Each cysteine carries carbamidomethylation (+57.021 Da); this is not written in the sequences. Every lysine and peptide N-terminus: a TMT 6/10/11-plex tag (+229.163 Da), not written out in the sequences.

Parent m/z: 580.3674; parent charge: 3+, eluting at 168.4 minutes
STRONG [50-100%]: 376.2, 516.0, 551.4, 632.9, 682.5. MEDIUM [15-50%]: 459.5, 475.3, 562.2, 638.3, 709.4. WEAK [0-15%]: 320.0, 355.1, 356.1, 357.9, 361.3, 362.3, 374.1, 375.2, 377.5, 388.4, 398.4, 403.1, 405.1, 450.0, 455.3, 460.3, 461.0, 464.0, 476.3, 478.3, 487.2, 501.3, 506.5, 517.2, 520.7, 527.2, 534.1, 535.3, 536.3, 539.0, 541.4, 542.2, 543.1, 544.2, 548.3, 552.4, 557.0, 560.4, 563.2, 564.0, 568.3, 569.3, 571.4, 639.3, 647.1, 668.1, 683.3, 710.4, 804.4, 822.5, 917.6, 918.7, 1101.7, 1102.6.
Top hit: LALYNLLAYVK (firm, 99%)
Chemical formula: C79[13C]8H141N15[15N]2O19; Calculated mass: 1738.0799 Da; Matched intensity: 78%; Bond coverage: 6 of 10; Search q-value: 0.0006; Taxon: Homo sapiens; Measured neutral mass: 1738.080 Da; Residues the ladder does not order: L1-N5
Ions assigned: 376.2 = y1; 459.5 = b6++; 475.3 = y2; 476.3 = y2 isotope; 516.0 = b7++; 551.4 = b8++; 632.9 = b9++; 638.3 = y3; 639.3 = y3 isotope; 682.5 = b10++; 709.4 = y4; 710.4 = y4 isotope; 804.4 = b5; 822.5 = y5; 917.6 = b6; 918.7 = b6 isotope; 1101.7 = b8; 1102.6 = b8 isotope

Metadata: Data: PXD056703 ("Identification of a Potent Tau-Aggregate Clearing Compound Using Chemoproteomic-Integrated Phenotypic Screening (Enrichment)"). Organism: Homo sapiens. Live SH-SY5Y cells treated with probe (5 µM) ± competitor (25 µM) 30 min; lysis, CuAAC click to biotin-azide, MeOH/CHCl3 precipitation, reduction/alkylation, streptavidin enrichment, on-bead trypsin digestion, TMT labelling, fractionation; Orbitrap Fusion Lumos. Experimental condition: strain: SH-SY5Y; material: cell lysate; extract: streptavidin enrichment of probe-labelled proteins. The protease used was trypsin. Instrument = Orbitrap Fusion Lumos; fragmentation = CID. Fragment tolerance: 0.5 m/z.